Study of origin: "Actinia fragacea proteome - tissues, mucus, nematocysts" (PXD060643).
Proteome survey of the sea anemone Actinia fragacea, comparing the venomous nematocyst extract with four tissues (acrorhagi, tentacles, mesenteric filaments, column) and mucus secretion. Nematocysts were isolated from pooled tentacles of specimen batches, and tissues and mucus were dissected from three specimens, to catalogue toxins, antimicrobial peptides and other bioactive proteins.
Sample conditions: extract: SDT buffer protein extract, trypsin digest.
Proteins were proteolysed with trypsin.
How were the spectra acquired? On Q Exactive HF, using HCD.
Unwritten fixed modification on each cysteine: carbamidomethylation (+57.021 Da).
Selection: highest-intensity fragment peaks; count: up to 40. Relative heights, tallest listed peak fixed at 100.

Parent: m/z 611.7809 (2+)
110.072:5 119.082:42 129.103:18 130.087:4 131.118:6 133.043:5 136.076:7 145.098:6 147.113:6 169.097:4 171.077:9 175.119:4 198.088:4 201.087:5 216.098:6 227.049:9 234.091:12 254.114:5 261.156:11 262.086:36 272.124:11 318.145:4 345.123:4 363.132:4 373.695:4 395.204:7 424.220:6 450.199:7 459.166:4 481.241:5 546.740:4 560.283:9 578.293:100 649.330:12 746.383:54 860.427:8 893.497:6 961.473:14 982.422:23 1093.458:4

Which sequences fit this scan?
TCTNPAPGYGGK
Conf.: almost certain, 99%
Also possible: none

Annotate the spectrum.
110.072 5 n/a
119.082 42 n/a
129.103 18 y1-H2O
130.087 4 y1-NH3
131.118 6 n/a
133.043 5 Imm-C(cam)
136.076 7 Imm-Y
145.098 6 n/a
147.113 6 y1
169.097 4 int(PA)
171.077 9 n/a
175.119 4 n/a
198.088 4 int(TN-H2O)
201.087 5 n/a
216.098 6 int(TN)
227.049 9 n/a
234.091 12 a2
254.114 5 n/a
261.156 11 y3
262.086 36 b2
272.124 11 n/a
318.145 4 int(PGY)
345.123 4 b3-H2O
363.132 4 b3
373.695 4 y8++
395.204 7 n/a
424.220 6 y4
450.199 7 n/a
459.166 4 b4-H2O
481.241 5 y5
546.740 4 n/a
560.283 9 n/a
578.293 100 y6
649.330 12 y7
746.383 54 y8
860.427 8 y9
893.497 6 n/a
961.473 14 y10
982.422 23 n/a
1093.458 4 n/a

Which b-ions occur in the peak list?
b2 and b3.

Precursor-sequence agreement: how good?
Using the theoretical m/z of 611.7797, one obtains an error of +2.0 ppm.